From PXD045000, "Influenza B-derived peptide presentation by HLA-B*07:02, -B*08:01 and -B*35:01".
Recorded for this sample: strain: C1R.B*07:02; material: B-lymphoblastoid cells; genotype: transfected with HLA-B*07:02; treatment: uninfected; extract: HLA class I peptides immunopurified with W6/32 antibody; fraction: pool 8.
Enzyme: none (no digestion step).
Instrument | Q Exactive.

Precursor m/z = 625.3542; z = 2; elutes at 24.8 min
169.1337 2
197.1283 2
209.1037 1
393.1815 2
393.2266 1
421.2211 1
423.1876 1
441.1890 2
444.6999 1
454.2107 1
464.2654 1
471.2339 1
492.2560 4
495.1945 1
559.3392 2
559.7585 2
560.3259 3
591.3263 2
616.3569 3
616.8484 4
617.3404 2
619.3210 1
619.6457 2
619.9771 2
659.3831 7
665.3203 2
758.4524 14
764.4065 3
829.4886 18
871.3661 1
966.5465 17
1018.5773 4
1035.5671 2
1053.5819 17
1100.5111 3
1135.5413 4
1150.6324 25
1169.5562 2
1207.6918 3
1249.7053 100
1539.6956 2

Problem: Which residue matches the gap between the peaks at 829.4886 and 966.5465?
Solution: For a gap of 137.0579, the match is histidine (H), with residue mass 137.0589.

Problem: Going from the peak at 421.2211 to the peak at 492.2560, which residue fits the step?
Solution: The residue mass of alanine (A) is 71.0371, which matches the gap of 71.0349.

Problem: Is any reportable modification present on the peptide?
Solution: No modification to report.

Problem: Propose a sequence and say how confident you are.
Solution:
1) VPSHAVVARTVGG | 99%

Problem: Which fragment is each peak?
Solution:
m/z 169.1337: a2
m/z 197.1283: b2
m/z 209.1037: internal HA
m/z 393.2266: a4
m/z 421.2211: b4
m/z 492.2560: b5
m/z 591.3263: b6
m/z 659.3831: y7
m/z 758.4524: y8
m/z 829.4886: y9
m/z 966.5465: y10
m/z 1018.5773: b10
m/z 1035.5671: y11-18
m/z 1053.5819: y11
m/z 1150.6324: y12
m/z 1249.7053: precursor